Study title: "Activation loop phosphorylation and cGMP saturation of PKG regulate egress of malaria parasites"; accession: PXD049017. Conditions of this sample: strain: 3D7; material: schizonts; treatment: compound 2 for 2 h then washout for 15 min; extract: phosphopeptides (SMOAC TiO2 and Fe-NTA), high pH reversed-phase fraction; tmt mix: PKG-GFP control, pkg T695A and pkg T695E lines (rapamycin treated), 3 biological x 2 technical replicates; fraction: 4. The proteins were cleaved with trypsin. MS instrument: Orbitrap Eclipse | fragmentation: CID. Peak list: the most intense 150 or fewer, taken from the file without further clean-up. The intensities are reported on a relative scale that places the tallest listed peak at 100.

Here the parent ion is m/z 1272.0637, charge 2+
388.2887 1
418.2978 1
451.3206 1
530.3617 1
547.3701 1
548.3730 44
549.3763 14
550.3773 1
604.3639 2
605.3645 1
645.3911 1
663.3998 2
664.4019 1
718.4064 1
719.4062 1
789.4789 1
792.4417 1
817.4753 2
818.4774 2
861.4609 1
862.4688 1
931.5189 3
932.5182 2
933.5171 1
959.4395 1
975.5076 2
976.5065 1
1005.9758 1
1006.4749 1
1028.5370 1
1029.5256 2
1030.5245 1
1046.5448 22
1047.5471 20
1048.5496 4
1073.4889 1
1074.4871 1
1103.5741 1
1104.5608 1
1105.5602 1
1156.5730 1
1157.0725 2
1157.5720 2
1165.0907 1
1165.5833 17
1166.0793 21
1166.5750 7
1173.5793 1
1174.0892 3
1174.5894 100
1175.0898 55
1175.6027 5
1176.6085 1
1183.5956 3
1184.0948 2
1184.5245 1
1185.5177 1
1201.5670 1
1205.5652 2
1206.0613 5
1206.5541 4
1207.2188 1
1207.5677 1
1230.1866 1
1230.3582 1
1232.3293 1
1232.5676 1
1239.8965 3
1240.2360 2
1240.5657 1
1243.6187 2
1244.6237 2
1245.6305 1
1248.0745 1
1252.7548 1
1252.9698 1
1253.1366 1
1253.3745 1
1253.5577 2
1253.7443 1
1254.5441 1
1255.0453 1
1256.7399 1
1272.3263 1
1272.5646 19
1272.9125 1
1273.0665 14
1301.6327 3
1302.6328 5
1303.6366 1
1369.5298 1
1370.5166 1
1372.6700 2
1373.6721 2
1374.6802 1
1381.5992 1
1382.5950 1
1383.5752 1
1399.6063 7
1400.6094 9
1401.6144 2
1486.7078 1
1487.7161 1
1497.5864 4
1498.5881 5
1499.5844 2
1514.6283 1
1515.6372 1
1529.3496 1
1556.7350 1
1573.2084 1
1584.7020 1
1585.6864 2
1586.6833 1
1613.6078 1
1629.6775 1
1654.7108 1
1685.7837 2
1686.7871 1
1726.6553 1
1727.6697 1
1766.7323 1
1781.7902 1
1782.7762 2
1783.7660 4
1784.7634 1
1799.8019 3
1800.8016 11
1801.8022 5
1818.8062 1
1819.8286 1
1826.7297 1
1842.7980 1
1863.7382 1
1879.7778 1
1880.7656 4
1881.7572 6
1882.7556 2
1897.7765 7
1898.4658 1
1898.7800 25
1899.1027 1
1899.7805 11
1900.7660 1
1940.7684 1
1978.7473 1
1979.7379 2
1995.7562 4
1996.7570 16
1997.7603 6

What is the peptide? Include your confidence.
(+304.21)-LGENVNDGAS(+79.97)ENS(+79.97)EDPK(+304.21) - very high, 99%

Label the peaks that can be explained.
451.3206 (y1); 548.3730 (y2); 663.3998 (y3); 792.4417 (y4); 959.4395 (y5); 1073.4889 (y6); 1369.5298 (y8); 1497.5864 (y10); 1726.6553 (y12); 418.2978 (b1); 604.3639 (b3); 718.4064 (b4); 817.4753 (b5); 931.5189 (b6); 1046.5448 (b7); 1103.5741 (b8); 1584.7020 (b12); 1995.7562 (b15); 530.3617 (y2-H2O); 645.3911 (y3-H2O); 861.4609 (y5-H3PO4); 975.5076 (y6-H3PO4); 1184.5245 (y7-H2O); 1399.6063 (y10-H3PO4); 1514.6283 (y11-H3PO4); 1028.5370 (b7-H2O); 1029.5256 (b7-NH3); 1243.6187 (b10-H3PO4); 1372.6700 (b11-H3PO4); 1486.7078 (b12-H3PO4); 1897.7765 (b15-H3PO4); 789.4789 (a5); 549.3763 (y2 isotope); 550.3773 (y2 2nd isotope); 605.3645 (b3 isotope); 664.4019 (y3 isotope); 719.4062 (b4 isotope); 818.4774 (b5 isotope); 862.4688 (y5-H3PO4 isotope); 932.5182 (b6 isotope); 933.5171 (b6 2nd isotope); 976.5065 (y6-H3PO4 isotope); 1030.5245 (b7-NH3 isotope); 1047.5471 (b7 isotope); 1048.5496 (b7 2nd isotope); 1074.4871 (y6 isotope); 1185.5177 (y7-H2O isotope); 1244.6237 (b10-H3PO4 isotope); 1245.6305 (b10-H3PO4 2nd isotope); 1373.6721 (b11-H3PO4 isotope); 1374.6802 (b11-H3PO4 2nd isotope); 1400.6094 (y10-H3PO4 isotope); 1401.6144 (y10-H3PO4 2nd isotope); 1498.5881 (y10 isotope); 1499.5844 (y10 2nd isotope); 1727.6697 (y12 isotope)

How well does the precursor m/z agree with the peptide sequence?
+0.2 ppm, based on a calculated m/z of 1272.0634.